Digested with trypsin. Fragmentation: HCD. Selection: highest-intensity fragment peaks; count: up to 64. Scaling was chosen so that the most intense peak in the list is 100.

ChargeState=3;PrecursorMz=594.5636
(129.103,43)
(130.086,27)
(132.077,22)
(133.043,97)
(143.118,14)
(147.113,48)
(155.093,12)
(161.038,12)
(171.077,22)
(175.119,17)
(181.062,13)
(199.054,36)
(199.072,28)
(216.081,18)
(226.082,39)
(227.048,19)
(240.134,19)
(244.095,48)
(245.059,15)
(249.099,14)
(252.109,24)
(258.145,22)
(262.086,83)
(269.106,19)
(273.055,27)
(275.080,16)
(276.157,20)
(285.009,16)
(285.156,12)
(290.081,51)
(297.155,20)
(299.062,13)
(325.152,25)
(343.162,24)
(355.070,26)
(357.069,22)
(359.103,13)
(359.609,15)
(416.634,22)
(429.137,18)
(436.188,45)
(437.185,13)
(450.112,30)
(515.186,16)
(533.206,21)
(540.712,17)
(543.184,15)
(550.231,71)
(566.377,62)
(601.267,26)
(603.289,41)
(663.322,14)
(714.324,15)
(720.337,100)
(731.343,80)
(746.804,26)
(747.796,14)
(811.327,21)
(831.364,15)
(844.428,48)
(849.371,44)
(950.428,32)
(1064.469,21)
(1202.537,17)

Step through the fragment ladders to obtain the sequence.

A precursor at m/z 594.5636 with charge 3+ means a neutral mass of 1780.669 Da.

y ladder as read from the C-terminus, with water plus a proton (19.018) as the base:
y1 147.113: +128.095 = K
y2 276.157: +129.044 = E
y3 436.188: +160.031 = C(+57.02)
y4 550.231: +114.043 = N
y5 663.322: +113.091 = L/I
y6 720.337: +57.015 = G
y7 849.371: +129.034 = E
y8 950.428: +101.057 = T
y9 1064.469: +114.041 = N
From the last y ion to the intact peptide (MH+): 717.21 = a gap that this step does not resolve

b ladder, read from the N-terminal end, beginning with a proton (1.007):
b2 290.081: +289.074 = possibly C(+57.02) + E
b3 450.112: +160.031 = C(+57.02)

From b 450.112, y 1064.469 and the neutral mass: 268.10 = possibly H + M

These steps get as far as [gap 289.074]C(+57.02)[gap 268.10]NTEGLNC(+57.02)EK, leaving the gaps open. L = Leu or Ile.

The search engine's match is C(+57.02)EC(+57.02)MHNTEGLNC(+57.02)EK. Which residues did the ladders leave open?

C(+57.02)E accounts for the 289.074 gap (calc. 289.073).
MH accounts for the 268.10 gap (calc. 268.099).
Peptide mass: 1780.664 Da (calculated).

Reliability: confident
Peak labels:
m/z 129.10: y1-H2O
m/z 130.09: y1-NH3
m/z 133.04: a1
m/z 147.11: y1
m/z 252.11: internal HN
m/z 258.15: y2-H2O
m/z 262.09: a2
m/z 269.11: internal MH
m/z 275.08: internal NC(+57.02)
m/z 276.16: y2
m/z 285.16: internal GLN
m/z 290.08: b2
m/z 359.61: b5(2+)
m/z 416.63: b6(2+)
m/z 429.14: internal C(+57.02)MH
m/z 436.19: y3
m/z 450.11: b3
m/z 533.21: y4-NH3
m/z 543.18: internal C(+57.02)MHN
m/z 550.23: y4
m/z 601.27: y10(2+)
m/z 663.32: y5
m/z 720.34: y6
m/z 746.80: y12(2+)
m/z 811.33: y13(2+)
m/z 831.36: y7-H2O
m/z 849.37: y7
m/z 950.43: y8
m/z 1064.47: y9
Further peaks fit a co-eluting peptide: ENVIQNNEAR (2+), giving y1 175.12, b2 244.10, b3 343.16, y5 603.29, y6 731.34, y7 844.43